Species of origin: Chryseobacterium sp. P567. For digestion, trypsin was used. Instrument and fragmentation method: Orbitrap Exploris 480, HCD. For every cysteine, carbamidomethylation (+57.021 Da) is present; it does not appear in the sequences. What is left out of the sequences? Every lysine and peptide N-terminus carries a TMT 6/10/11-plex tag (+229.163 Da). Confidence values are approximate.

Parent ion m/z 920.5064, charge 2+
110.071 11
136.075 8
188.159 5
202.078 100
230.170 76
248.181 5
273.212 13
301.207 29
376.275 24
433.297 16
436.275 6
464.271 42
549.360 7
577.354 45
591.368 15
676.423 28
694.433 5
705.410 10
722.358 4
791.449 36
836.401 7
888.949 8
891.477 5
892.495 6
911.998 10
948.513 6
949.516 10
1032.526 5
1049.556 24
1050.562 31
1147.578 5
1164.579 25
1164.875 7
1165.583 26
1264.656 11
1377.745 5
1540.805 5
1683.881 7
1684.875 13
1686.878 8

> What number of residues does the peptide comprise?
Residues: 13.

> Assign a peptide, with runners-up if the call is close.
AYLVN[+0.9840]TGWNGTGK - near certain, 99%

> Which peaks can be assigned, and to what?
376.275: y1, 433.297: y2, 591.368: y4, 705.410: y5, 948.513: y7, 1049.556: y8, 1164.579: y9, 301.207: b1, 464.271: b2, 577.354: b3, 676.423: b4, 791.449: b5, 892.495: b6, 949.516: b7, 1032.526: y8-NH3, 273.212: a1, 436.275: a2, 549.360: a3, 911.998: precursor-NH3^2, 136.075: imm Y, 230.170: tag ion, 1050.562: y8+i, 1165.583: y9+i

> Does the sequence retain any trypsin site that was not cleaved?
No, none.

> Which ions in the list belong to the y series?
y1, y2, y4, y5, y7, y8 and y9.